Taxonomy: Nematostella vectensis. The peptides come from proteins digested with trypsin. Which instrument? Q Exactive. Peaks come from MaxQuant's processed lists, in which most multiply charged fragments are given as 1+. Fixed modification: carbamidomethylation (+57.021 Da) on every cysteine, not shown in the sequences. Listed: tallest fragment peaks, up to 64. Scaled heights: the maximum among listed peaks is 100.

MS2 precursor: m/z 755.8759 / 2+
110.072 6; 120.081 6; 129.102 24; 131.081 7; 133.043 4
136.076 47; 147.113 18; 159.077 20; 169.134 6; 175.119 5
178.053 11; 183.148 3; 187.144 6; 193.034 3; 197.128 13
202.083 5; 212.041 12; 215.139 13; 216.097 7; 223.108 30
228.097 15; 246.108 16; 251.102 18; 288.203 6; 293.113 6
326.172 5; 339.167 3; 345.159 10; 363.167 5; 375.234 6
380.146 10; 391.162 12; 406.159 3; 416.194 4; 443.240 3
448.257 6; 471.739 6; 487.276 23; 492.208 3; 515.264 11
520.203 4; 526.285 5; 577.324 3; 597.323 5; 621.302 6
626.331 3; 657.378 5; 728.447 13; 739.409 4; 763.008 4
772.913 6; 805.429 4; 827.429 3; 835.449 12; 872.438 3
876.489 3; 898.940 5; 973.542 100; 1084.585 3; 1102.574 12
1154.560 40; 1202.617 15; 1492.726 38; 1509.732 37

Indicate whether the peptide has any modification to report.
Nope.

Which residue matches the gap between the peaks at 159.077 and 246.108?
Observed 87.031, residue mass 87.032, matched to serine (S).

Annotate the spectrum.
y1-H2O 129.102, a2 131.081, immonium Y 136.076, y1 147.113, b2 159.077, b3-H2O 228.097, b3 246.108, int EPV 326.172, int SYE 380.146, b4-H2O 391.162, y4 448.257, y9++ 487.276, b5-H2O 520.203, int PVETV 526.285, int PVETVA 597.323, y8 876.489, y9 973.542, y10-H2O 1084.585, y10 1102.574

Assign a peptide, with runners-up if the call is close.
SASYEPVETVAMVK 99%